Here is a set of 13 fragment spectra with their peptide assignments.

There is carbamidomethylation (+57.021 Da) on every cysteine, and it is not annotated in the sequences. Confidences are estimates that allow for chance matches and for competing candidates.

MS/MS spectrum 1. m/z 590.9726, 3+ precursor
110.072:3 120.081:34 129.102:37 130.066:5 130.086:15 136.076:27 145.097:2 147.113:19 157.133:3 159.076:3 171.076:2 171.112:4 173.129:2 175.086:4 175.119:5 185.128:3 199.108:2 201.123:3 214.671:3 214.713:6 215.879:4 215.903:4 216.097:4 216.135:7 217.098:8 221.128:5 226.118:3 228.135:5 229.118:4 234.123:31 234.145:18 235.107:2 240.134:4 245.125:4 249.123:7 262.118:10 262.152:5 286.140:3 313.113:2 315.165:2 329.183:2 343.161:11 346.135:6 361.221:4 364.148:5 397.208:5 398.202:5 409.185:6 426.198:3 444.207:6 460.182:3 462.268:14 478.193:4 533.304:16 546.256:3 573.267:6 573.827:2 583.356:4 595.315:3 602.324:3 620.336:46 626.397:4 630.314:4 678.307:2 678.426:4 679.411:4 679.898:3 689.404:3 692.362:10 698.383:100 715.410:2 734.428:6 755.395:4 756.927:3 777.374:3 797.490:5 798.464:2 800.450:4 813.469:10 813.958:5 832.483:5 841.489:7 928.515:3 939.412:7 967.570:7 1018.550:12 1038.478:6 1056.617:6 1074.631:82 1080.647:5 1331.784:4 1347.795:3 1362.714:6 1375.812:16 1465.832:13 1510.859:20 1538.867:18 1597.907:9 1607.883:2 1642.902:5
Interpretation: NFFSEKGEVLSATVSR
Certainty: 0.99
Theoretical neutral mass: 1769.8948 Da | Share of listed intensity explained: 27% | Cleavages seen: 12 of 15
Annotation:
120.08 imm. F
175.12 y1+
234.12 a2+
245.13 y2-NH3+
262.12 b2+
262.15 y2+
286.14 int GEV
315.17 int EKG
361.22 y3+
364.15 int FSE
409.19 b3+
444.21 int EKGE
462.27 y4+
533.30 y5+
573.83 y11++
602.32 y6-H2O+
620.34 y6+
715.41 y7-H2O+
755.40 b14++
832.48 y8+
939.41 b8+
1018.55 y10+
1038.48 b9+
1362.71 y13+

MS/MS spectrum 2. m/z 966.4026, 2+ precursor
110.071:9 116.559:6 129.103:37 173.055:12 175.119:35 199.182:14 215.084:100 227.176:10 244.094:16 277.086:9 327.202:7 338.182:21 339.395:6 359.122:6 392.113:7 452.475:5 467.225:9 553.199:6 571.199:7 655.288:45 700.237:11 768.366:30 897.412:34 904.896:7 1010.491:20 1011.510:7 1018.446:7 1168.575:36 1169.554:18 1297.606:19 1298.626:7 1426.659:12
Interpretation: DGADM[Oxidation]EEGTLEIGMEYR
Certainty: 0.99
Theoretical neutral mass: 1930.7925 Da | Share of listed intensity explained: 57% | Cleavages seen: 13 of 16
Annotation:
173.06 b2+
175.12 y1+
244.09 b3+
277.09 int M[Oxidation]E
338.18 y2+
359.12 b4+
392.11 int DM[Oxidation]E
467.23 y3+
571.20 b6-CH4SO+
655.29 y5+
700.24 b7-CH4SO+
768.37 y6+
897.41 y7+
1010.49 y8+
1168.58 y10+
1297.61 y11+
1426.66 y12+

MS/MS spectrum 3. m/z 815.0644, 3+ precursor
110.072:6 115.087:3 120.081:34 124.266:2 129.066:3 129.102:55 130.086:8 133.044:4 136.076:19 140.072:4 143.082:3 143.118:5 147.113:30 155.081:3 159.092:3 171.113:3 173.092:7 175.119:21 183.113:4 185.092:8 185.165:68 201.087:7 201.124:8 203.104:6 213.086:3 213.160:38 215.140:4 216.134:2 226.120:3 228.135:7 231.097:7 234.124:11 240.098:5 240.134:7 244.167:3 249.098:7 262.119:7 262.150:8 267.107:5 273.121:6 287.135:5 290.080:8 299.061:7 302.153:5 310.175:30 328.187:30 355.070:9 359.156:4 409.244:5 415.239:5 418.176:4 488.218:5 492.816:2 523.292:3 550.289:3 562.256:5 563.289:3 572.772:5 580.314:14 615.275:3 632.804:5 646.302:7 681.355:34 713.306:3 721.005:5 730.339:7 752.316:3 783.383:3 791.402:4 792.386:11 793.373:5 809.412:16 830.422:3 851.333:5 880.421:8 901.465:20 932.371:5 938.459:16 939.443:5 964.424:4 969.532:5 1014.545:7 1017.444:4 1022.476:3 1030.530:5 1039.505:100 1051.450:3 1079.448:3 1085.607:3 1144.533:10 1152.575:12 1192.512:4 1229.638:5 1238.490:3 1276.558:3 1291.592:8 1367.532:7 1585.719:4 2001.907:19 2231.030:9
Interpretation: IVDICEKGDNFITEQTGNVYK
Certainty: 0.99
Theoretical neutral mass: 2442.1737 Da | Share of listed intensity explained: 68% | Cleavages seen: 15 of 20
Annotation:
120.08 imm. F
129.10 y1-H2O+
130.09 y1-NH3+
133.04 imm. C(cam)
136.08 imm. Y
147.11 y1+
185.17 a2+
203.10 int TE-CO
213.09 int TE-H2O
213.16 b2+
215.14 int IT
231.10 int TE
234.12 int NF-CO
262.12 int NF
262.15 y4++
273.12 int TGN
287.14 int QTG
290.08 int CE
310.18 y2+
328.19 b3+
359.16 int TEQ
409.24 y3+
418.18 int CEK
488.22 int VDIC
523.29 y4+
563.29 y5-NH3+
572.77 b10++
580.31 y5+
646.30 b11++
681.36 y6+
730.34 b6+
791.40 y7-H2O+
792.39 y7-NH3+
793.37 y14++
809.41 y7+
938.46 y8+
1022.48 y9-NH3+
1039.51 y9+
1144.53 b10+
1152.58 y10+
1291.59 b11+
1585.72 y14+
2231.03 y19+

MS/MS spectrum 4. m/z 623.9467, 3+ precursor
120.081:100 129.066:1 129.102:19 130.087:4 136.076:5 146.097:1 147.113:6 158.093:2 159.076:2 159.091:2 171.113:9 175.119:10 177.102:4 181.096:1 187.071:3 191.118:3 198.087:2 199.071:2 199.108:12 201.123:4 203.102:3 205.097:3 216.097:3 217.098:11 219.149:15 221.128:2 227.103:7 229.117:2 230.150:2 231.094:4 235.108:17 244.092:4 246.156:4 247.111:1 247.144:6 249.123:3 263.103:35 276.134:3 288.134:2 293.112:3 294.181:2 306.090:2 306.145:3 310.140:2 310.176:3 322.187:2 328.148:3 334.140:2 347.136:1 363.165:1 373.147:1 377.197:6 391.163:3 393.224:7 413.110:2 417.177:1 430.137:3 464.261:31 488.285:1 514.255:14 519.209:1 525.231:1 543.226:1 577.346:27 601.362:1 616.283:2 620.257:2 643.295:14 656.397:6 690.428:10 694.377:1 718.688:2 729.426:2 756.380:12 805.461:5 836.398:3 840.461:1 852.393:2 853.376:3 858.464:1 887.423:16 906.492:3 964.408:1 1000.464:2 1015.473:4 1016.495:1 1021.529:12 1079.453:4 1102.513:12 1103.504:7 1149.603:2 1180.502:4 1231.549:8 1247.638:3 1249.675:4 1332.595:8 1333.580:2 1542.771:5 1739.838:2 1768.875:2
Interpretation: FDAGFTESQMLEHMAR
Certainty: 0.99
Theoretical neutral mass: 1868.8186 Da | Share of listed intensity explained: 50% | Cleavages seen: 14 of 15
Annotation:
120.08 imm. F
129.07 int AG
158.09 y1-NH3+
159.08 int DA-CO
175.12 y1+
177.10 int GF-CO
187.07 int DA
198.09 int SQ-H2O
205.10 int GF
216.10 int SQ
221.13 int FT-CO
235.11 a2+
244.09 int DAG
246.16 y2+
249.12 int FT
263.10 b2+
276.13 int AGF
306.15 a3+
334.14 b3+
347.14 int SQM
363.17 a4+
373.15 b4-H2O+
377.20 y3+
391.16 b4+
514.26 y4+
616.28 y10++
643.30 y5+
756.38 y6+
853.38 y15-NH3++
887.42 y7+
1015.47 y8+
1102.51 y9+
1231.55 y10+
1332.60 y11+

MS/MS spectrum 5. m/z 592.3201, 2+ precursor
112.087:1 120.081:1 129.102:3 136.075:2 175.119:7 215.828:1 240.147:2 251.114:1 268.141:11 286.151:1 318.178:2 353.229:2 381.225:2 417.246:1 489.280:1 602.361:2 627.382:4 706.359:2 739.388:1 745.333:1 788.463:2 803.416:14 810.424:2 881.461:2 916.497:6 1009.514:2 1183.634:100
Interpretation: [Gln->pyro-Glu]-QRLPGGFAAQR
Certainty: 0.99
Theoretical neutral mass: 1182.6258 Da | Share of listed intensity explained: 90% | Cleavages seen: 7 of 10
Annotation:
112.09 imm. R-NH3
120.08 imm. F
175.12 y1+
240.15 a2+
251.11 b2-NH3+
268.14 b2+
286.15 y2-NH3+
353.23 a3+
381.23 b3+
706.36 y7+
739.39 b7+
803.42 y8+
810.42 b8+
881.46 b9+
916.50 y9+
1009.51 b10+
1183.63 precursor+

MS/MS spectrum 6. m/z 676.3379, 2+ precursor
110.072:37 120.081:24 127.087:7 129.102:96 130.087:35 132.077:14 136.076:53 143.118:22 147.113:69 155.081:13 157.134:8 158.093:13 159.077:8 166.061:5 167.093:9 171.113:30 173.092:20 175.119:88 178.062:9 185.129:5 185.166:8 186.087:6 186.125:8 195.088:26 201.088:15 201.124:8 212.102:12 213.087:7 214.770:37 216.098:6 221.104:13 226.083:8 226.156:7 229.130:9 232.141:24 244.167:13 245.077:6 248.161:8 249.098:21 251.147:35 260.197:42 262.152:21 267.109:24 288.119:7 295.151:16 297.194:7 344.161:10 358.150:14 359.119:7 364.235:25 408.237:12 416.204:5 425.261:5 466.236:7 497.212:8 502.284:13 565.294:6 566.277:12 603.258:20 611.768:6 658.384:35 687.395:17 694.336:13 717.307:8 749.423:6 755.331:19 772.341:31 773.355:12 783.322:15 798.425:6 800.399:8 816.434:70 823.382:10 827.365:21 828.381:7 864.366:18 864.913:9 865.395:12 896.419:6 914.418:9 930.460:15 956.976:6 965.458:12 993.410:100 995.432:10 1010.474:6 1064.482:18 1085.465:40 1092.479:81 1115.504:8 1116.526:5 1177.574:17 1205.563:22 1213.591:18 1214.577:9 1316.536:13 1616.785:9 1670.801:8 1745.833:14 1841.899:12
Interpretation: AMREDGGFEVIK
Certainty: 0.99
Theoretical neutral mass: 1350.6602 Da | Share of listed intensity explained: 31% | Cleavages seen: 6 of 11
Annotation:
120.08 imm. F
129.10 y1-H2O+
130.09 y1-NH3+
147.11 y1+
260.20 y2+
359.12 int EDGG
497.21 b9++
603.26 b5+
717.31 b7+
749.42 y7+
864.37 b8+
993.41 b9+
1064.48 a10+
1092.48 b10+
1177.57 a11+
1205.56 b11+

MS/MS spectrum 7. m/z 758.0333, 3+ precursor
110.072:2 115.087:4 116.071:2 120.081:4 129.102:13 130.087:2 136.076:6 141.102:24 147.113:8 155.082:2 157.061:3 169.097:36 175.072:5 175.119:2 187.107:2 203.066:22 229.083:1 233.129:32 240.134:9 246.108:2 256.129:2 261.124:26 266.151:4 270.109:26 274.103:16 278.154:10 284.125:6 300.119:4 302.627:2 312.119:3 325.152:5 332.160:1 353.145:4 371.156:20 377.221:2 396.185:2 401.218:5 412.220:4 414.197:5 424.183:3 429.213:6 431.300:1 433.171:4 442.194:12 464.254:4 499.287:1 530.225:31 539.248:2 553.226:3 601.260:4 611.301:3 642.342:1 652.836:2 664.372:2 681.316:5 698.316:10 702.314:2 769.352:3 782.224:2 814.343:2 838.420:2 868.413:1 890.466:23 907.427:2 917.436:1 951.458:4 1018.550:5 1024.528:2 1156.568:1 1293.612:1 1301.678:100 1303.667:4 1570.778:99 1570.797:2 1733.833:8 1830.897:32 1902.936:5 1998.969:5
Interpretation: SDAPAPYPGDPGEKPETVSVMK
Certainty: 0.99
Theoretical neutral mass: 2271.0729 Da | Share of listed intensity explained: 82% | Cleavages seen: 14 of 21
Annotation:
129.10 y1-H2O+
130.09 y1-NH3+
136.08 imm. Y
141.10 int AP-CO
147.11 y1+
155.08 int PG
169.10 int AP
175.07 a2+
187.11 int VS
203.07 b2+
240.13 int APA
246.11 a3+
261.12 y2-NH3+
266.15 int PAP
270.11 int PGD
274.10 b3+
278.15 y2+
284.13 int DAP
332.16 int APY
353.15 b4-H2O+
371.16 b4+
377.22 y3+
412.22 int PGEK
414.20 a5+
424.18 b5-H2O+
429.21 int PAPY
433.17 int YPGD
442.19 b5+
464.25 y4+
530.23 int PYPGD
539.25 b6+
553.23 int PGDPGE
642.34 y12-H2O++
664.37 y6+
702.31 b7+
890.47 y8+
1018.55 y9+
1301.68 y12+
1570.78 y15+
1733.83 y16+
1830.90 y17+
1998.97 y19+

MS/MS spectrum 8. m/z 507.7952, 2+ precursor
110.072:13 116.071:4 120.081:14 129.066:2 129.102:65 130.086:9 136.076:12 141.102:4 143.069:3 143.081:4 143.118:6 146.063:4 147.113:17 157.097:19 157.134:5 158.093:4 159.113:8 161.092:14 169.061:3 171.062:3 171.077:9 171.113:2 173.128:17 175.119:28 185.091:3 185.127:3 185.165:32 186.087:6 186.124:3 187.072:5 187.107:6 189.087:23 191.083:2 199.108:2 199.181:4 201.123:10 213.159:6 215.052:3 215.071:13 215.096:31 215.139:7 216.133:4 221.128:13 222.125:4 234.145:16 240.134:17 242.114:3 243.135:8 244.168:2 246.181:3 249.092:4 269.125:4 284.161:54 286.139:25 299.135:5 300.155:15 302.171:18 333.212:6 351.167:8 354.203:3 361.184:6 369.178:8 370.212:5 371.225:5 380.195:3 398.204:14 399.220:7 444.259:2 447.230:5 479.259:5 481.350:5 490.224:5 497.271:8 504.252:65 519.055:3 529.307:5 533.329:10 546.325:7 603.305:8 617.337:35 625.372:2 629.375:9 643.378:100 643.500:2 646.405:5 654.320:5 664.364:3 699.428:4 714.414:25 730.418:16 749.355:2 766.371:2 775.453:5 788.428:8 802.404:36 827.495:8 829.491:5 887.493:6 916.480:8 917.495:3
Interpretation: [Gln->pyro-Glu]-QKEITVVSK
Certainty: 0.90
Theoretical neutral mass: 1013.5757 Da | Share of listed intensity explained: 16% | Cleavages seen: 6 of 8
Annotation:
129.10 y1-H2O+
130.09 y1-NH3+
147.11 y1+
216.13 y2-H2O+
222.13 b2-H2O+
234.15 y2+
240.13 b2+
333.21 y3+
351.17 b3-H2O+
369.18 b3+
533.33 y5+
646.41 y6+
664.36 b6-H2O+
775.45 y7+

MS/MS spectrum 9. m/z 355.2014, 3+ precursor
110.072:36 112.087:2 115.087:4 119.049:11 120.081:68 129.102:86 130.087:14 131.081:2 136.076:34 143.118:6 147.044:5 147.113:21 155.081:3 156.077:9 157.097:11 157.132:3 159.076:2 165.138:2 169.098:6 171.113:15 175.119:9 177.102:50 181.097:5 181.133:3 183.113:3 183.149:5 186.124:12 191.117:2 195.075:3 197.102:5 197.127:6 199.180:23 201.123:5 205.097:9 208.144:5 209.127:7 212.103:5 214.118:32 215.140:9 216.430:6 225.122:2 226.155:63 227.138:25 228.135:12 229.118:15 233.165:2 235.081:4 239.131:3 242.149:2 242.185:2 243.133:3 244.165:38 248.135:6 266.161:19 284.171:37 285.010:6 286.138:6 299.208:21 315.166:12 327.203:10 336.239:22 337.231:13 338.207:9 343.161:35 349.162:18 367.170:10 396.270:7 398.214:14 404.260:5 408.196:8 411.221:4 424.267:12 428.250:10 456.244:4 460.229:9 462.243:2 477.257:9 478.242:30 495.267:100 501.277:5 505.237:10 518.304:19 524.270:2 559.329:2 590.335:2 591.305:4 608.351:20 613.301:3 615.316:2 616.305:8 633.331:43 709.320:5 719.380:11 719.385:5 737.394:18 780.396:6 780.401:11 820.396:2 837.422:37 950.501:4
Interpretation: IGGVEIPNHK
Certainty: 0.99
Theoretical neutral mass: 1062.5822 Da | Share of listed intensity explained: 43% | Cleavages seen: 9 of 9
Annotation:
110.07 imm. H
129.10 y1-H2O+
130.09 y1-NH3+
143.12 a2+
147.11 y1+
171.11 b2+
214.12 int GGV
228.14 b3+
248.14 y4++
266.16 y2-H2O+
284.17 y2+
286.14 int GVE
299.21 a4+
327.20 b4+
343.16 int GGVE
349.16 int PNH
398.21 y3+
428.25 a5+
456.24 b5+
462.24 int IPNH
477.26 y4-H2O+
478.24 y4-NH3+
495.27 y4+
608.35 y5+
719.39 y6-H2O+
737.39 y6+
950.50 y9+

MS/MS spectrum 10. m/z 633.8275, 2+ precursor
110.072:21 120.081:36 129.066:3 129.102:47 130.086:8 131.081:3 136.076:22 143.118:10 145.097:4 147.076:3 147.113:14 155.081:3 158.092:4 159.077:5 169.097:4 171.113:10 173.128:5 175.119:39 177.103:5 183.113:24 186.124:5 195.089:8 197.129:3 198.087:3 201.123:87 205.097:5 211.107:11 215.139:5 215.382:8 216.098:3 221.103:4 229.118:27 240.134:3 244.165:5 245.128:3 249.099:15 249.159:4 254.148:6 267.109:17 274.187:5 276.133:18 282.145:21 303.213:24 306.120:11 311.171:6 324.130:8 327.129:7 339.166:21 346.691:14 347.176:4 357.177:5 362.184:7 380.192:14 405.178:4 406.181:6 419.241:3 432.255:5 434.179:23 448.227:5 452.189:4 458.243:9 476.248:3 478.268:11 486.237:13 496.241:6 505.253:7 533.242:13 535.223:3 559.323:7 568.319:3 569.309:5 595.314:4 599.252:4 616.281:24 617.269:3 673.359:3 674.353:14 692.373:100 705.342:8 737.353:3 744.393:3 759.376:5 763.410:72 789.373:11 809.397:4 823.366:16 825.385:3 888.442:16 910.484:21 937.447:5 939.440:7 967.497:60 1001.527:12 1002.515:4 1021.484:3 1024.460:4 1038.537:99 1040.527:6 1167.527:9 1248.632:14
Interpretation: EVAGFAPYEKR
Certainty: 0.99
Theoretical neutral mass: 1265.6404 Da | Share of listed intensity explained: 57% | Cleavages seen: 10 of 10
Annotation:
120.08 imm. F
129.07 int AG
136.08 imm. Y
143.12 int VA-CO
158.09 y1-NH3+
169.10 int AP
171.11 int VA
175.12 y1+
177.10 int GF-CO
201.12 a2+
205.10 int GF
211.11 b2-H2O+
229.12 b2+
276.13 int AGF
282.15 b3-H2O+
303.21 y2+
339.17 b4-H2O+
346.69 y5++
357.18 b4+
432.26 y3+
486.24 b5-H2O+
569.31 y10++
595.31 y4+
674.35 y5-H2O+
692.37 y5+
763.41 y6+
910.48 y7+
967.50 y8+
1038.54 y9+

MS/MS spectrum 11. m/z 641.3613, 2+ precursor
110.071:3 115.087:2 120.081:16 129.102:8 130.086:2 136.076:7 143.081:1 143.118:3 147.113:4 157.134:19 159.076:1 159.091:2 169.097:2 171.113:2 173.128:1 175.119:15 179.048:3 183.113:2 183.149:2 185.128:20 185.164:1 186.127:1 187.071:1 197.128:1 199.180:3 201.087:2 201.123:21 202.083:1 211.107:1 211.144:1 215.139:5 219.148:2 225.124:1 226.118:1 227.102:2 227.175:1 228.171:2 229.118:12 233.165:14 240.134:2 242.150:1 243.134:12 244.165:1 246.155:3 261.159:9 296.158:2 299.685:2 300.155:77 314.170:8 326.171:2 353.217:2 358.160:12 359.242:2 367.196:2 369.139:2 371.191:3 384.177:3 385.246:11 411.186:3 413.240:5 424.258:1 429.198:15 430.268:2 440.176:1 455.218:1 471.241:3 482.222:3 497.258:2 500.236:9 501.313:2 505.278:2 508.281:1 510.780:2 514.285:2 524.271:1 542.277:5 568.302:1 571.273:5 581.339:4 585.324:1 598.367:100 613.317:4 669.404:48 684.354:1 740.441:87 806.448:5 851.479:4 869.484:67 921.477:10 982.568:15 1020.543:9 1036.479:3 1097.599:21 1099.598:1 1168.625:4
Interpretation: LADLEAAPAALAR
Certainty: 0.99
Theoretical neutral mass: 1280.7089 Da | Share of listed intensity explained: 78% | Cleavages seen: 11 of 12
Annotation:
115.09 int AA-CO
143.08 int AA
157.13 a2+
159.08 int AD-CO
169.10 int AP
175.12 y1+
185.13 b2+
187.07 int AD
201.09 int EA
201.12 int DL-CO
215.14 int LE-CO
225.12 int LE-H2O
229.12 int DL
240.13 int AAP
243.13 int LE
246.16 y2+
296.16 int LEA-H2O
299.69 y6++
300.16 b3+
314.17 int LEA
353.22 int PAAL
358.16 int DLE
359.24 y3+
385.25 a4+
413.24 b4+
424.26 int PAALA
429.20 int ADLE
501.31 y5+
514.29 a5+
524.27 b5-H2O+
542.28 b5+
581.34 y6-NH3+
585.32 a6+
598.37 y6+
613.32 b6+
669.40 y7+
684.35 b7+
740.44 y8+
851.48 y9-H2O+
869.48 y9+
982.57 y10+
1097.60 y11+
1168.63 y12+

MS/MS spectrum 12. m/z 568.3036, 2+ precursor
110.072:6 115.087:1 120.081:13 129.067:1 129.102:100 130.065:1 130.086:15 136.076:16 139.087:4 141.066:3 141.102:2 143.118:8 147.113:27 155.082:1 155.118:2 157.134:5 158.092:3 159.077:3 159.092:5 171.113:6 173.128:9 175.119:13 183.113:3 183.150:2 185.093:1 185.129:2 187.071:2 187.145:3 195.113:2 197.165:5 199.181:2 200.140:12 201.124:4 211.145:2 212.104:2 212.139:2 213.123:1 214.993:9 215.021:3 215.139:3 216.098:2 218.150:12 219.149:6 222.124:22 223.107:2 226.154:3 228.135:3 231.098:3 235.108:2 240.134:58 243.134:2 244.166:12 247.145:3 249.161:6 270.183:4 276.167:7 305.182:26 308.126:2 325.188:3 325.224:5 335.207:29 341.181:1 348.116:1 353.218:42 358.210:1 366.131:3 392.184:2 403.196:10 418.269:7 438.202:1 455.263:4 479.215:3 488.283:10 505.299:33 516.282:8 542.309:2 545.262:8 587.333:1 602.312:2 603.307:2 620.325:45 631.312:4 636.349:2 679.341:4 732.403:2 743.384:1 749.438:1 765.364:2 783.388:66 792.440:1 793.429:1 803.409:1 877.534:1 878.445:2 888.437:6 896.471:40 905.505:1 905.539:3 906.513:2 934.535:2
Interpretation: [Gln->pyro-Glu]-QKLYDSLSAK
Certainty: 0.99
Theoretical neutral mass: 1134.5921 Da | Share of listed intensity explained: 71% | Cleavages seen: 8 of 9
Annotation:
129.10 y1-H2O+
130.09 y1-NH3+
136.08 imm. Y
141.07 int SA-H2O
147.11 y1+
159.08 int SA
200.14 y2-H2O+
201.12 y2-NH3+
212.14 a2+
218.15 y2+
222.12 b2-H2O+
223.11 b2-NH3+
240.13 b2+
305.18 y3+
325.22 a3+
335.21 b3-H2O+
348.12 int YDS-H2O
353.22 b3+
366.13 int YDS
392.18 int LYD
418.27 y4+
479.22 int LYDS
488.28 a4+
505.30 y5+
516.28 b4+
602.31 y6-H2O+
620.33 y6+
631.31 b5+
783.39 y7+
896.47 y8+

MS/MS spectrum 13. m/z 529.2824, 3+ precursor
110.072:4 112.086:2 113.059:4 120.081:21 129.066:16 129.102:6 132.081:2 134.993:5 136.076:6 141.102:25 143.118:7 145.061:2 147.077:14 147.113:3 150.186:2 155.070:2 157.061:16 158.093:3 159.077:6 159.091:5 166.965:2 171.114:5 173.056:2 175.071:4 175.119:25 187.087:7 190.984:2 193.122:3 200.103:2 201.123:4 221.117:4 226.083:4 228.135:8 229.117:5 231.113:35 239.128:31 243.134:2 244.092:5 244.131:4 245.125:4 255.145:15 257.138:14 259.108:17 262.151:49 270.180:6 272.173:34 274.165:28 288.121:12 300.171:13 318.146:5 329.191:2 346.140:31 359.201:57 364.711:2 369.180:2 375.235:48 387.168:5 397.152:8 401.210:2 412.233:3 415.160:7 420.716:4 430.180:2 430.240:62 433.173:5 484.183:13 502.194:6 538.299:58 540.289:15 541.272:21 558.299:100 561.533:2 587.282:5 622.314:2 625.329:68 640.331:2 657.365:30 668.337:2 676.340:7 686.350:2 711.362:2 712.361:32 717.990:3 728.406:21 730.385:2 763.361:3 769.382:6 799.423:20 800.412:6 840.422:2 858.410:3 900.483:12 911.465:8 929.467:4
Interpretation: LWTGEVTAAVQASPR
Certainty: 0.99
Theoretical neutral mass: 1584.8260 Da | Share of listed intensity explained: 39% | Cleavages seen: 10 of 14
Annotation:
112.09 imm. R-NH3
158.09 y1-NH3+
159.09 imm. W
175.12 y1+
244.13 int TAA
255.15 y2-NH3+
272.17 y2+
288.12 int TGE
300.17 b2+
329.19 y6++
359.20 y3+
364.71 y7++
412.23 y4-H2O+
430.24 y4+
540.29 y5-H2O+
541.27 y5-NH3+
558.30 y5+
587.28 b5+
640.33 y6-NH3+
657.37 y6+
668.34 b6-H2O+
686.35 b6+
728.41 y7+
769.38 b7-H2O+
840.42 b8-H2O+
900.48 y9+
911.47 b9-H2O+
929.47 b9+

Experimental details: The origin of the sample is Brachypodium distachyon. Digestion protease: trypsin. Which instrument? Q Exactive HF. Processing: isotope clusters collapsed and converted to charge 1; other peaks left as measured.